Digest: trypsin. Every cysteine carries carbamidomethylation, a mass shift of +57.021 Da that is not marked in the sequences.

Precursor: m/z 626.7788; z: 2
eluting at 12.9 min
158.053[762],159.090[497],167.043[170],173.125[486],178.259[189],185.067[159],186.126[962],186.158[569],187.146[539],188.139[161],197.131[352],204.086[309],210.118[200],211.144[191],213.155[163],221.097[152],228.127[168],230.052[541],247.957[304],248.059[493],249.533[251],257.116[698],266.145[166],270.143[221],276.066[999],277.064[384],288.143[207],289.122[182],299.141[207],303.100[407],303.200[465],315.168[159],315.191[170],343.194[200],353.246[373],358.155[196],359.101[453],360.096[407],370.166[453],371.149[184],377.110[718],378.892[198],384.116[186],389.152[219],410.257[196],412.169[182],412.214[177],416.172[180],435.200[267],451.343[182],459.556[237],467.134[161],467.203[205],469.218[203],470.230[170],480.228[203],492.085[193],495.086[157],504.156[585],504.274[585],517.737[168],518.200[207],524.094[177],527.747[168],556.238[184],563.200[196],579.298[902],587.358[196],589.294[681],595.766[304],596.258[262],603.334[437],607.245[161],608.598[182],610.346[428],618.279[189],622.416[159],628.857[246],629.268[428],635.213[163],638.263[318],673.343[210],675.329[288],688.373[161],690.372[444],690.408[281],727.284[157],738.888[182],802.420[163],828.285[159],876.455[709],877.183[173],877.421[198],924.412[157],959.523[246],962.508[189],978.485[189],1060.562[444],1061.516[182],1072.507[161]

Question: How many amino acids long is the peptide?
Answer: The peptide has 11 residues.

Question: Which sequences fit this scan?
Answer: CDTWSVNSVGK (99%)

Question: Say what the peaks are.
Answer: 159.090 -> Imm-W, 276.066 -> b2, 303.200 -> y3, 359.101 -> b3-H2O, 377.110 -> b3, 504.274 -> y5, 563.200 -> b4, 603.334 -> y6, 618.279 -> precursor-NH3++, 673.343 -> y7-NH3, 690.372 -> y7, 876.455 -> y8

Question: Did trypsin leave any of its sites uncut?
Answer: Count: 0.

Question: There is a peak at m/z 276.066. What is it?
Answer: You are looking at b2 at m/z 276.066, which corresponds to the first 2 residues (CD), charge 1+.

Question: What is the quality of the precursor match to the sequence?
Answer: Since the calculated m/z is 626.7850, the error works out to -9.8 ppm.

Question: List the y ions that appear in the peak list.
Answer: y3, y5, y6, y7 and y8.